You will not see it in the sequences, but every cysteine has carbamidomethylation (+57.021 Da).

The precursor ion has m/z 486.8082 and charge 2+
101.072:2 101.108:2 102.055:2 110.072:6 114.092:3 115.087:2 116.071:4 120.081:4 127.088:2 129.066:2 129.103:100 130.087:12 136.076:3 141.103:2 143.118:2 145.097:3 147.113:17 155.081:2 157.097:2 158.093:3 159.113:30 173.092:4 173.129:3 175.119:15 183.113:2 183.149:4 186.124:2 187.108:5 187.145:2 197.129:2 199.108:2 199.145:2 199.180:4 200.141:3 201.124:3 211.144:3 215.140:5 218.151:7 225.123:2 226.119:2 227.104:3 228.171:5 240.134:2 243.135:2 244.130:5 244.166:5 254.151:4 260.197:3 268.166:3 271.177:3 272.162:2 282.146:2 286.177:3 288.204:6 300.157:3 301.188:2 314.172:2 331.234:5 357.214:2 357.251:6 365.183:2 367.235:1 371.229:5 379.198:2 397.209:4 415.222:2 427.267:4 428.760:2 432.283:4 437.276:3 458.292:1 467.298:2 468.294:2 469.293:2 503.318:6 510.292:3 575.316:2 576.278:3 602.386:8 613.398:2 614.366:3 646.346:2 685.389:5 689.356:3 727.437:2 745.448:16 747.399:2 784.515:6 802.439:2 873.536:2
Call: VKE[+14.0157]VATLAK
Estimated probability: 90%
Modified residues: methylation on E3; Theoretical neutral mass: 971.6015 Da; Precursor mass error: +0.3 ppm; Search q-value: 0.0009; Protein match: 5-methyltetrahydropteroyltriglutamate--homocysteine S-methyltransferase (met-8, Q1K5P6); Residues the ladder does not order: none
Fragment ions:
- 129.103: y1-H2O
- 147.113: y1
- 745.448: y7
- 130.087: y1-NH3
- 602.386: y6
- 218.151: y2
- 503.318: y5
- 371.229: b3
- 228.171: b2
- 331.234: y3
- 254.151: internal VAT-H2O
- 432.283: y4
- 211.144: b2-NH3
- 201.124: y2-NH3
- 437.276: y8++
- 268.166: internal ATL-H2O
- 200.141: y2-H2O
- 286.177: internal ATL
- 357.214: internal ATLA
- 428.760: y8-NH3++
- 314.172: internal E[+14.0157]VA
- 415.222: internal E[+14.0157]VAT
- 101.108: imm K
- 727.437: y7-H2O
- 272.162: internal VAT
- 873.536: y8

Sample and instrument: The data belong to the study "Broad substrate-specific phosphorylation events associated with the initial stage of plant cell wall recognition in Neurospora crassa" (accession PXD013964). The sample was prepared from Neurospora crassa. Conditions of this sample: strain: FGSC 2489; genotype: wild type; medium: Vogel's salts, pre-grown on 2% sucrose; treatment: D-galacturonic acid + L-rhamnose; dose: 1 mM each; time: 2 minute. Proteins were cut into peptides with trypsin. The instrument used was Q Exactive.